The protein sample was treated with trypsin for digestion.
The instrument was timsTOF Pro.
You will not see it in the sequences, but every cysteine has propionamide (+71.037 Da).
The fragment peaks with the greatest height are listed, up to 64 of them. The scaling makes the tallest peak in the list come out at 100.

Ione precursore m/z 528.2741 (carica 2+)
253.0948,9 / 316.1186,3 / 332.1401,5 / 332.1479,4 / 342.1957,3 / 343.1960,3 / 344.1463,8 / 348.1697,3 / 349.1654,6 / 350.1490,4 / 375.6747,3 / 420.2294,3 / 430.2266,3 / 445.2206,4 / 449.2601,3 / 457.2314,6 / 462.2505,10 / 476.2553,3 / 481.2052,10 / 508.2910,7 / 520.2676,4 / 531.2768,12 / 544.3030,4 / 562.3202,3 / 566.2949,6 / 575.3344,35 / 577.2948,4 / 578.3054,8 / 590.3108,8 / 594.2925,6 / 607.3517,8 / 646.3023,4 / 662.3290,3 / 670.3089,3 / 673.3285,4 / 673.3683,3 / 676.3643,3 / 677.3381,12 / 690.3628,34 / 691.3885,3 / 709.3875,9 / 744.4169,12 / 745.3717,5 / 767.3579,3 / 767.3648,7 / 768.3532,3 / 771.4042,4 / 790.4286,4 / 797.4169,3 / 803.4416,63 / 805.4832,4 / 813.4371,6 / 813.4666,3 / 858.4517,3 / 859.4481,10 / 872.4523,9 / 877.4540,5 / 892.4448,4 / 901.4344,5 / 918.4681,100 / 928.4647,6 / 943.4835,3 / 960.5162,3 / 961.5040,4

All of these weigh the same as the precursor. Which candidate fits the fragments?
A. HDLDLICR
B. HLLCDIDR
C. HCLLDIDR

HDLDLICR, choice A. Tally of matched b and y ions: 9 for A, 1 for B and 2 for C.

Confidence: 99%
Assigned peaks: [(349.1654, "y(2) +CR"), (462.2505, "y(3) +I"), (575.3344, "y(4) +L"), (690.3628, "y(5) +D"), (803.4416, "y(6) +L"), (918.4681, "y(7) +D"), (253.0948, "b(2) +HD"), (481.2052, "b(4) +LD"), (594.2925, "b(5) +L"), (332.1401, "y(2)-NH3"), (445.2206, "y(3)-NH3"), (673.3285, "y(5)-NH3"), (348.1697, "b(3)-H2O"), (566.2949, "a(5)"), (344.1463, "int DLD"), (457.2314, "int DLDL")]